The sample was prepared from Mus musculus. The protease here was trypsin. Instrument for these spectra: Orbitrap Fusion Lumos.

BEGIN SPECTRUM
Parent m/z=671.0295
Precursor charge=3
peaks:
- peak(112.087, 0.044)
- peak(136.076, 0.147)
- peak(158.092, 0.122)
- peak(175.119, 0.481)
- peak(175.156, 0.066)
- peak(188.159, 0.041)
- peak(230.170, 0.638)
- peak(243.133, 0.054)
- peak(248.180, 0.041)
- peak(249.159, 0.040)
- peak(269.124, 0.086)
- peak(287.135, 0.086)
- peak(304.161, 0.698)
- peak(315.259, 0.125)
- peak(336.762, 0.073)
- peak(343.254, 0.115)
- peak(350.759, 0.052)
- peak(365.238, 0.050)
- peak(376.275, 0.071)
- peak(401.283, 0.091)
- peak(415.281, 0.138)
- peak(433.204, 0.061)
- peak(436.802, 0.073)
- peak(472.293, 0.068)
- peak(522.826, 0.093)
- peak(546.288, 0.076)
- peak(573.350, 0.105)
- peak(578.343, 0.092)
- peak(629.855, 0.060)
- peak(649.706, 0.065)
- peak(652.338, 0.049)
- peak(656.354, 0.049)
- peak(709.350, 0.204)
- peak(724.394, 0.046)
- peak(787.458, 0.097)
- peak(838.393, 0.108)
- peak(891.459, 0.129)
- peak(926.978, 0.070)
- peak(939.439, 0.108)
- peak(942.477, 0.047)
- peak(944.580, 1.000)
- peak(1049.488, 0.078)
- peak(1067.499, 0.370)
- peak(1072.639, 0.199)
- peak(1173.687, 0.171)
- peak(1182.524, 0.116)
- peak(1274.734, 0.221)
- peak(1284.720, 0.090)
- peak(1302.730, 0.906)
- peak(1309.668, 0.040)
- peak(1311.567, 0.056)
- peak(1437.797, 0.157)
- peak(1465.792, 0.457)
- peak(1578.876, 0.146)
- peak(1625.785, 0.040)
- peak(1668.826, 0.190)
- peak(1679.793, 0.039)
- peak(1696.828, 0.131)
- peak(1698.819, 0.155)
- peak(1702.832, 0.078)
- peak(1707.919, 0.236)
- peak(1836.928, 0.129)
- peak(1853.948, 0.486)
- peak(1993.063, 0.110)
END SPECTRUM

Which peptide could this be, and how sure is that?
(+229.16)-LK(+229.16)EDQTEYLEER [secure, 99%]

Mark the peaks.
{"175.12": "y1", "304.16": "y2", "433.20": "y3", "546.29": "y4", "709.35": "y5", "838.39": "y6", "939.44": "y7", "1067.50": "y8", "1182.52": "y9", "1311.57": "y10", "1668.83": "y11", "343.25": "b1", "350.76": "b2++", "415.28": "b3++", "944.58": "b4", "1072.64": "b5", "1173.69": "b6", "1302.73": "b7", "1465.79": "b8", "1578.88": "b9", "1707.92": "b10", "158.09": "y1-NH3", "287.14": "y2-NH3", "1049.49": "y8-H2O", "578.34": "b6-H2O++", "1284.72": "b7-H2O", "724.39": "b8-H2O++", "315.26": "a1", "1274.73": "a7", "1437.80": "a8", "243.13": "int LE", "112.09": "immonium R-NH3", "136.08": "immonium Y", "230.17": "intact tag"}